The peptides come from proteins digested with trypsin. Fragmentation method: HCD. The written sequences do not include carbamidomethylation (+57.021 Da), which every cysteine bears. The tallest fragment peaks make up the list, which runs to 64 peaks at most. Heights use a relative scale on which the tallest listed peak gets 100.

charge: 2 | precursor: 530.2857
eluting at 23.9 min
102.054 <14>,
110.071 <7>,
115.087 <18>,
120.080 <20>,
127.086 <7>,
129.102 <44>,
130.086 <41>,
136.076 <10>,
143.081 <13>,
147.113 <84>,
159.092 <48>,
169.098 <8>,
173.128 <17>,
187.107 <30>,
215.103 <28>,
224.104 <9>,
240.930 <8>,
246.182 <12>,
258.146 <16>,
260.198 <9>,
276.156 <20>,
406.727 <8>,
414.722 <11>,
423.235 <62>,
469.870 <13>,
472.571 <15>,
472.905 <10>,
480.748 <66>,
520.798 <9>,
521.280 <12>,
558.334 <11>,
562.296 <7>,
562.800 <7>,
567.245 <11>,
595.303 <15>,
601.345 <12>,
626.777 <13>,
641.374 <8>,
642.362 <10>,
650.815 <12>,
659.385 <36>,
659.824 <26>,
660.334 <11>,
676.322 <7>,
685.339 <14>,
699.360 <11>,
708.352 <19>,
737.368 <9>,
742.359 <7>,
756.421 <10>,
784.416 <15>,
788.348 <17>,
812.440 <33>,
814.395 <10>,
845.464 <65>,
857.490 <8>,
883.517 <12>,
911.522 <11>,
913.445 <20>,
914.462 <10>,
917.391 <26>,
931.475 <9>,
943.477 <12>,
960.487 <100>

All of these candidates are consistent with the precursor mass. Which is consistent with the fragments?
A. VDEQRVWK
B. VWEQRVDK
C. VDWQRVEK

Choose C, VDWQRVEK.

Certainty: secure
Annotated peaks: 147.113 y1; 276.156 y2; 659.385 y5; 845.464 y6; 423.235 y6(2+); 960.487 y7; 480.748 y7(2+); 215.103 b2; 685.339 b5; 784.416 b6; 913.445 b7; 129.102 y1-18; 130.086 y1-17; 258.146 y2-18; 641.374 y5-18; 642.362 y5-17; 414.722 y6-17(2+); 187.107 a2; 521.280 p-18(2+); 102.054 imm E; 159.092 imm W